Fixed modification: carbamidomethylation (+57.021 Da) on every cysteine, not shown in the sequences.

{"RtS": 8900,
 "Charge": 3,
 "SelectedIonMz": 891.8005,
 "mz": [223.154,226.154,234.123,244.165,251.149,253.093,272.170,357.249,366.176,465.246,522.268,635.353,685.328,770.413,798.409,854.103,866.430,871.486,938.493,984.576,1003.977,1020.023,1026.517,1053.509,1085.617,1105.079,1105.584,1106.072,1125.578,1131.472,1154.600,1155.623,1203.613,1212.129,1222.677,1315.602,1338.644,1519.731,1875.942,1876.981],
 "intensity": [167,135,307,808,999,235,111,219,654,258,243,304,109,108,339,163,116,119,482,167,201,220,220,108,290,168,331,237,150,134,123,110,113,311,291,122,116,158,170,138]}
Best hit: IHDVGLYPDQEAIHTLSAQLDLPK
Confidence: confident, 99%
Molecular formula: C120H189N31O38
Theoretical neutral mass: 2672.3810 Da
Matched intensity: 75%
Source protein: DNA-binding protein SATB2 (SATB2, Q9UPW6)
Order not shown by the fragments: P8-A12, S17-D21, P23-K24
Identified fragments: b2 = 251.149; y2 = 244.165; b3 = 366.176; y17^2 = 938.493; b7 = 798.409; y20^2+i = 1105.584; y22^2 = 1212.129; b6 = 635.353; y11 = 1222.677; y10 = 1085.617; b4 = 465.246; b5 = 522.268; int(HD) = 253.093; y18^2 = 1020.023; y3 = 357.249; y20^2 = 1105.079; a2 = 223.154; y9 = 984.576; y23^3 = 854.103; y2-H2O = 226.154; y21^2 = 1154.600; y8 = 871.486; b12 = 1338.644; y22-NH3^2 = 1203.613; a7 = 770.413

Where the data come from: The sample comes from Homo sapiens. Experimental condition: strain: K562; treatment: none (nuclear proteome); extract: nuclear extract, FASP digest; method: label-free, SAX fractionation; fraction: SAX pH 3. Fragmentation = HCD.